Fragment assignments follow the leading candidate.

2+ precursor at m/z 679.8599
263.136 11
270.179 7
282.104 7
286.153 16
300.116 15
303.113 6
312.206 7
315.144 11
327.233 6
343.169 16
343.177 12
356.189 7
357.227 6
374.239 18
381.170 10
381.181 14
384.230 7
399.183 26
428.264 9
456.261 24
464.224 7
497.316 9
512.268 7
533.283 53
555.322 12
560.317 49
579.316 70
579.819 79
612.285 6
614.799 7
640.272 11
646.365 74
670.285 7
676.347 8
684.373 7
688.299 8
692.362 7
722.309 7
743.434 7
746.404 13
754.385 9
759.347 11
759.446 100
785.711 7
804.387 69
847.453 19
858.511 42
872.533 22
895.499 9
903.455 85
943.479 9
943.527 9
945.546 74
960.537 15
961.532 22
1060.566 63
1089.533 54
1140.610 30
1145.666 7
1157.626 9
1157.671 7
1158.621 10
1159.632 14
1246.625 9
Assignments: 270.179 b3, 343.177 int GVW, 374.239 y3, 428.264 a4, 456.261 b4, 555.322 b5, 560.317 y4, 614.799 y10-17^2, 684.373 b6, 804.387 y6, 903.455 y7, 1089.533 y8
First choice: IGVWVEDWQVK, probability 99%
Modified residues: none
Chemical formula: C65H95N15O17
Precursor mass error: +1.6 ppm
Explained intensity: 25%
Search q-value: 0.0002
Source protein: Aerolysin-like protein (LOC113096698, A0A6P6P9K2)
Location: 32-42
Residues the ladder does not order: I1-V3, Q9-K11

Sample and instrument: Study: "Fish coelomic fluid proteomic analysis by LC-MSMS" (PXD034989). Proteins were subjected to digestion with trypsin. Tandem mass spectra were obtained on timsTOF Pro.